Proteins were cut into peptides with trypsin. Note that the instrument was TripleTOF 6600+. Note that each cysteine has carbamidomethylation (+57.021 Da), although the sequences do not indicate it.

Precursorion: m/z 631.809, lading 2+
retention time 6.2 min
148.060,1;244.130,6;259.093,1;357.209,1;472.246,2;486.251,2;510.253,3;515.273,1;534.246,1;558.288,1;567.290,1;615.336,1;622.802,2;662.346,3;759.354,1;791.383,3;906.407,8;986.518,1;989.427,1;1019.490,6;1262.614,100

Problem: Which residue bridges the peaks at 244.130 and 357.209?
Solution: Subtraction gives 113.079, which matches the residue mass of leucine or isoleucine (L/I) (113.084).

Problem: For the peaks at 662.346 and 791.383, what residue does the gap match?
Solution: Taking the difference yields 129.037, in agreement with glutamate (E), residue mass 129.043.

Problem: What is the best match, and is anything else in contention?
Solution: SGVLDEKKEEE, 0.99

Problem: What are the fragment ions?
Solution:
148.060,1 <y1>;244.130,6 <b3>;259.093,1 <y2-H2O>;357.209,1 <b4>;472.246,2 <b5>;486.251,2 <unassigned>;510.253,3 <y8²⁺>;515.273,1 <unassigned>;534.246,1 <y4>;558.288,1 <b10²⁺>;567.290,1 <unassigned>;615.336,1 <unassigned>;622.802,2 <parent-H2O²⁺>;662.346,3 <y5>;759.354,1 <unassigned>;791.383,3 <y6>;906.407,8 <y7>;986.518,1 <b9>;989.427,1 <unassigned>;1019.490,6 <y8>;1262.614,100 <parent>

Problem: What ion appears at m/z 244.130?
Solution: The annotation at m/z 244.130 is b3, which stands for the first 3 residues (SGV), charge 1+.

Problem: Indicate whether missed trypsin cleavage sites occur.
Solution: 2 found, after K7 and K8.

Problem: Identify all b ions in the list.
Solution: b3, b4, b5, b9 and b10.

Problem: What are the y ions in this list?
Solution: y1, y4, y5, y6, y7 and y8.